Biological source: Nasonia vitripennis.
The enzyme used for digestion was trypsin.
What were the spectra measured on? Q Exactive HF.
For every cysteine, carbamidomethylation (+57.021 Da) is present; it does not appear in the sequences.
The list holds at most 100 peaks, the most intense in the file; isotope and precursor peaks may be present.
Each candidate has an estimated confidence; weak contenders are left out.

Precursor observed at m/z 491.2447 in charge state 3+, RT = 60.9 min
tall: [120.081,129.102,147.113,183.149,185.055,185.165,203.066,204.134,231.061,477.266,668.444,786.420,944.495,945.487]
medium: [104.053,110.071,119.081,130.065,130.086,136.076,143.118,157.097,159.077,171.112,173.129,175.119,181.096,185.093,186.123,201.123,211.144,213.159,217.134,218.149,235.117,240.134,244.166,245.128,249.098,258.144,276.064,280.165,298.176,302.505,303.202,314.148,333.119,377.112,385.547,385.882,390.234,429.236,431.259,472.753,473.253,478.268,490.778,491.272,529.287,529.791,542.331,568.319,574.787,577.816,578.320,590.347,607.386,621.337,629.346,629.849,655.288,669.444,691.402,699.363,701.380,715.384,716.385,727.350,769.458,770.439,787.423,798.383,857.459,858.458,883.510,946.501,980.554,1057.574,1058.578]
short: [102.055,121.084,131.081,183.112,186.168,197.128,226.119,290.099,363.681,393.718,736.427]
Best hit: DDSPLSAAFHNVAK
Assignment confidence: confident
Molecular formula: C64H98N18O22
Calculated mass: 1470.7103 Da
Mass error: +1.3 ppm
Explained intensity: 59%
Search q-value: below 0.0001
Organism: Nasonia vitripennis
Identified fragments:
| m/z | ion |
|---|---|
| 231.061 | b2 |
| 120.081 | F immonium |
| 129.102 | y1-H2O |
| 944.495 | y9 |
| 203.066 | a2 |
| 183.149 | int. PL-CO |
| 147.113 | y1 |
| 786.420 | y7 |
| 568.319 | y5 |
| 472.753 | y9++ |
| 130.086 | y1-NH3 |
| 211.144 | int. PL |
| 857.459 | y8 |
| 201.123 | y2-NH3 |
| 110.071 | H immonium |
| 577.816 | y11++ |
| 578.320 | y11++ isotope |
| 159.077 | int. SA |
| 218.149 | y2 |
| 157.097 | int. SP-CO |
| 185.093 | int. SP |
| 715.384 | y6 |
| 529.287 | y10++ |
| 1057.574 | y10 |
| 171.112 | int. VA |
| 298.176 | int. SPL |
| 385.882 | y11+++ isotope |
| 529.791 | y10++ isotope |
| 280.165 | int. SPL-H2O |
| 473.253 | y9++ isotope |
| 431.259 | y4 |
| 385.547 | y11+++ |
| 787.423 | y7 isotope |
| 858.458 | y8 isotope |
| 716.385 | y6 isotope |
| 621.337 | y12++ |
| 143.118 | int. VA-CO |
| 429.236 | y8++ |
| 1058.578 | y10 isotope |
| 393.718 | y7++ |
| 290.099 | a3 |
| 131.081 | int. SA-CO |
| 121.084 | F immonium isotope |